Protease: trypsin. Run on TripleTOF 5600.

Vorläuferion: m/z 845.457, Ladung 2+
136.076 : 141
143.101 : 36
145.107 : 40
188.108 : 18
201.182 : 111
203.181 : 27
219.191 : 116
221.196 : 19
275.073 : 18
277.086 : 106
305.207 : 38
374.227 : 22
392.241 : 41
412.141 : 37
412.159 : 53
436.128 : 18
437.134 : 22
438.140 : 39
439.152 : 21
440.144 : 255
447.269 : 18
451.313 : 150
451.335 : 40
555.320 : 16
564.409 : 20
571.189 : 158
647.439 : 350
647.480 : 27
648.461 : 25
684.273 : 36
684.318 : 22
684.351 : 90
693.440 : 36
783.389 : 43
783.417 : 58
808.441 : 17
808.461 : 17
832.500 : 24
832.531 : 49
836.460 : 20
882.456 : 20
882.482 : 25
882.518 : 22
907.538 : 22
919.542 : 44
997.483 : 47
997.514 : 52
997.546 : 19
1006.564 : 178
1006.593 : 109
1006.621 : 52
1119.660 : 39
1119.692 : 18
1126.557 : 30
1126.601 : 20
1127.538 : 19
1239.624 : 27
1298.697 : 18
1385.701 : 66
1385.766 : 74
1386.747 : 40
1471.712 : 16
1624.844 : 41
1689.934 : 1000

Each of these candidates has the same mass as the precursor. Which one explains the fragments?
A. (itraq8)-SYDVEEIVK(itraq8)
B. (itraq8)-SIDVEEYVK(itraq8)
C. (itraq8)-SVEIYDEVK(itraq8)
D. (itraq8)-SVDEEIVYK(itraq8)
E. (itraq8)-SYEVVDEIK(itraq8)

Selected: E, (itraq8)-SYEVVDEIK(itraq8). Number of matched b and y ions: 4 for A, 4 for B, 4 for C, 4 for D and 14 for E.

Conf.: 0.99
Peak identities: 136.076 -> immonium Y, 392.241 -> b1, 451.313 -> y1, 564.409 -> y2, 684.351 -> b3, 693.440 -> y3, 783.417 -> b4, 808.461 -> y4, 836.460 -> precursor-H2O^2+, 882.482 -> b5, 907.538 -> y5, 997.514 -> b6, 1006.621 -> y6, 1126.557 -> b7, 1239.624 -> b8, 1298.697 -> y8, 1689.934 -> precursor